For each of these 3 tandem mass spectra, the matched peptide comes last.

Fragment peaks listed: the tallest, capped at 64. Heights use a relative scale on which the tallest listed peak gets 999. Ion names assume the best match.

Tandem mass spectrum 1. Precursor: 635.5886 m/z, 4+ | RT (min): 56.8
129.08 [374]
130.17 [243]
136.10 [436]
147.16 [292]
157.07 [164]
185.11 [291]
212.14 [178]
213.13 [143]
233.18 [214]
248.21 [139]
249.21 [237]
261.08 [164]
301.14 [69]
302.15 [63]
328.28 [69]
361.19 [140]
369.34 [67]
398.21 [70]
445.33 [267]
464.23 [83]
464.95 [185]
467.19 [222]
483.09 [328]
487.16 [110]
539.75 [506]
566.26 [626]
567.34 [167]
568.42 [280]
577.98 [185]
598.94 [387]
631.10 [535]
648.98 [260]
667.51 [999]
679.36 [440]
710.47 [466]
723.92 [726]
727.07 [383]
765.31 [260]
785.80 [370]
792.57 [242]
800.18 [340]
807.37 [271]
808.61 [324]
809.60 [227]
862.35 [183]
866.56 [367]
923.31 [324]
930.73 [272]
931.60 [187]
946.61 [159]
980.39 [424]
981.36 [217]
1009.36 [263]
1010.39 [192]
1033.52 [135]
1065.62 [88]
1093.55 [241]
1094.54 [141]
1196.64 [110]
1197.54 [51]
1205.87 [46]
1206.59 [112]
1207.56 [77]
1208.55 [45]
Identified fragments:
147.16 y1
248.21 y2
361.19 y3
1033.52 y9
1196.64 y10
598.94 y10²⁺
667.51 y11²⁺
445.33 y11³⁺
723.92 y12²⁺
483.09 y12³⁺
539.75 y14³⁺
866.56 y15²⁺
577.98 y15³⁺
467.19 b3
566.26 b4
679.36 b5
923.31 b7
980.39 b8
1093.55 b9
1206.59 b10
727.07 b18³⁺
1065.62 a9
129.08 a1 or y1-H2O
808.61 b6 or y14²⁺
631.10 precursor-H2O⁴⁺
136.10 imm(Y)
567.34 b4 13C
981.36 b8 13C
1094.54 b9 13C
1197.54 y10 13C
1207.56 b10 13C
Best match: RYFVLEDGILHYATTRQDITK (confidence 0.99)
Elemental formula: C115H179N31O34; Precursor error: +0.9 ppm; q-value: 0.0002

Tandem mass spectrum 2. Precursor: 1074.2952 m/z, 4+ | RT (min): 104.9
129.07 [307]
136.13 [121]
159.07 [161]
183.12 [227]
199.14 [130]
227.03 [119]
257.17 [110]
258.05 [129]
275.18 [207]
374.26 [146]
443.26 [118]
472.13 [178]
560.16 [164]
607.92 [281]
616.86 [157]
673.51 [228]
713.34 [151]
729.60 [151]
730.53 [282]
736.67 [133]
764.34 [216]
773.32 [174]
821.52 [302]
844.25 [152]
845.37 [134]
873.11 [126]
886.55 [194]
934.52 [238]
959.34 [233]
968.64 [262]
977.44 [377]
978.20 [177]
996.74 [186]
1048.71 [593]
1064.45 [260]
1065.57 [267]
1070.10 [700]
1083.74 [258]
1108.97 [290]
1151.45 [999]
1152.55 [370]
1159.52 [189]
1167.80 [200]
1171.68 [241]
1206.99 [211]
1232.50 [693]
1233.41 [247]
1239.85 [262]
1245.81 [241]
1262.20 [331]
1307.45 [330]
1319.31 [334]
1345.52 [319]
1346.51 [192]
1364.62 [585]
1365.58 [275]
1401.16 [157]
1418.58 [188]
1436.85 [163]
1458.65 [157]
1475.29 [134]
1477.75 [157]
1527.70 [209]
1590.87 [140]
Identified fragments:
275.18 y2
374.26 y3
560.16 y4
977.44 y8
1064.45 y9
1151.45 y10
1307.45 y12
1364.62 y13
1477.75 y14
1262.20 y23²⁺
1418.58 y26²⁺
1475.29 y27²⁺
199.14 b2
472.13 b5
713.34 b7
844.25 b8
959.34 b9
616.86 b12²⁺
1345.52 b13
673.51 b13²⁺
1458.65 b14
773.32 b15²⁺
886.55 b17²⁺
996.74 b28³⁺
1048.71 b30³⁺
1245.81 b36³⁺
129.07 y1-H2O
257.17 y2-H2O
1527.70 b15-H2O
258.05 a3 or y2-NH3
1232.50 b12 or y34³⁺
1070.10 precursor-H2O⁴⁺
159.07 imm(W)
1152.55 y10 13C
1346.51 b13 13C
1365.58 y13 13C
Best match: (pyro)-QSSGEKLMDGSEILSLLESARKPTEFIGGVSSTTQSWVQK (confidence 0.99)
Elemental formula: C186H301N49O65S; Precursor error: +1.0 ppm; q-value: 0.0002

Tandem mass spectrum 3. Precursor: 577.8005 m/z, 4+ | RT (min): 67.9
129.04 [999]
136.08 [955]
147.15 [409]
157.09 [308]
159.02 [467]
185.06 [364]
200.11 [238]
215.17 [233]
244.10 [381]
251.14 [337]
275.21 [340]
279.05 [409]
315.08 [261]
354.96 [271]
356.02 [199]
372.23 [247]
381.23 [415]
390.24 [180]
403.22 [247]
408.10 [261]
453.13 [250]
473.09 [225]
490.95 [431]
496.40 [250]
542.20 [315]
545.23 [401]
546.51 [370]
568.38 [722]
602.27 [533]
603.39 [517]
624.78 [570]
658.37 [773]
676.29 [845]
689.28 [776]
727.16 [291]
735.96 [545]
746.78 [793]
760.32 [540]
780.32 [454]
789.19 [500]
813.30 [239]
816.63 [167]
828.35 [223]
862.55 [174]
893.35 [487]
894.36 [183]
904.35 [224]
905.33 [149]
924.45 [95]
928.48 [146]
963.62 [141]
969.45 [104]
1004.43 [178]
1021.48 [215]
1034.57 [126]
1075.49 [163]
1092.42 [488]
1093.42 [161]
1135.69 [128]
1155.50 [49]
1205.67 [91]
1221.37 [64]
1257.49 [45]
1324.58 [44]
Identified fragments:
147.15 y1
275.21 y2
390.24 y3
780.32 y6
893.35 y7
1021.48 y8
1092.42 y9
1205.67 y10
760.32 y13²⁺
816.63 y14²⁺
545.23 y14³⁺
676.29 b6
789.19 b7
904.35 b8
453.13 b8²⁺
129.04 y1-H2O
372.23 y3-H2O
1075.49 y9-NH3
1004.43 y8-NH3 or a9
894.36 y7 13C
905.33 b8 13C
1093.42 y9 13C
Best match: MIRGMSIDQALAQLEFNDKK (confidence 0.99)
Elemental formula: C99H166N28O31S2; Precursor error: +0.6 ppm; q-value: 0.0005

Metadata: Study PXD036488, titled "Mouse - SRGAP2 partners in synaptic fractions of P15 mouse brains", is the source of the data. Species: Mus musculus. enzyme=trypsin. Precursors were fragmented using HCD; instrument: Orbitrap Fusion. Expect fragment mass errors of up to 0.5 m/z.